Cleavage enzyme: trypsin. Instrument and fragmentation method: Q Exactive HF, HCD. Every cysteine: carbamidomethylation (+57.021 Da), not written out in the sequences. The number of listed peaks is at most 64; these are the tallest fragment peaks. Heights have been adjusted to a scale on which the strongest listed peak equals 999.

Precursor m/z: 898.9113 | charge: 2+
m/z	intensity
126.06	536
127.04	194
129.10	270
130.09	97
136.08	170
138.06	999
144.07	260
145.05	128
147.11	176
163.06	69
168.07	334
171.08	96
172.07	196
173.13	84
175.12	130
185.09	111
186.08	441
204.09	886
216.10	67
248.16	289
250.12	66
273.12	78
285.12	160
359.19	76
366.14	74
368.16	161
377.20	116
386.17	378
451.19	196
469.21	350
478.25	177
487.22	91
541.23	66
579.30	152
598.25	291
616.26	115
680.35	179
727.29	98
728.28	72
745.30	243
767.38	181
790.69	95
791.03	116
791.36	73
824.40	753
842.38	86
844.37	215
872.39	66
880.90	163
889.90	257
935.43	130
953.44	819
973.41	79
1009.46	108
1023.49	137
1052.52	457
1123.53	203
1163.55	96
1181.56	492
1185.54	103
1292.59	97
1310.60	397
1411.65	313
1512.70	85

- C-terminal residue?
  It is lysine (K).

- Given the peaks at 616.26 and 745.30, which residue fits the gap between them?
  The peaks are 129.04 apart, matching glutamate (E) with residue mass 129.04.

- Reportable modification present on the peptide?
  Yes, it has acetylation on the N-terminus.

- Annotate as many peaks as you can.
  147.11 y1 +K | 248.16 y2 +T | 377.20 y3 +E | 478.25 y4 +T | 579.30 y5 +T | 680.35 y6 +T | 767.38 y7 +S | 824.40 y8 +G | 953.44 y9 +E | 1052.52 y10 +V | 1181.56 y11 +E | 1310.60 y12 +E | 1411.65 y13 +T | 1512.70 y14 +T | 842.38 y16++ +GN | 171.08 b2 +[Acetyl]-AG | 285.12 b3 +N | 386.17 b4 +T | 487.22 b5 +T | 616.26 b6 +E | 745.30 b7 +E | 844.37 b8 +V | 973.41 b9 +E | 129.10 y1-H2O | 130.09 y1-NH3 | 359.19 y3-H2O | 935.43 y9-H2O | 1163.55 y11-H2O | 1292.59 y12-H2O | 368.16 b4-H2O | 469.21 b5-H2O | 598.25 b6-H2O | 727.29 b7-H2O | 728.28 b7-NH3 | 889.90 precursor-H2O++ | 172.07 int GN | 216.10 int NT | 273.12 int GNT

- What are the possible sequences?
  [Acetyl]-AGNTTEEVEGSTTTETK
Chance of being right: 99%

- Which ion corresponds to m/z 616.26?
  It is b6 at m/z 616.26: the first 6 residues (AGNTTE), charge 1+.

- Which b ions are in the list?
  b2, b3, b4, b5, b6, b7, b8 and b9.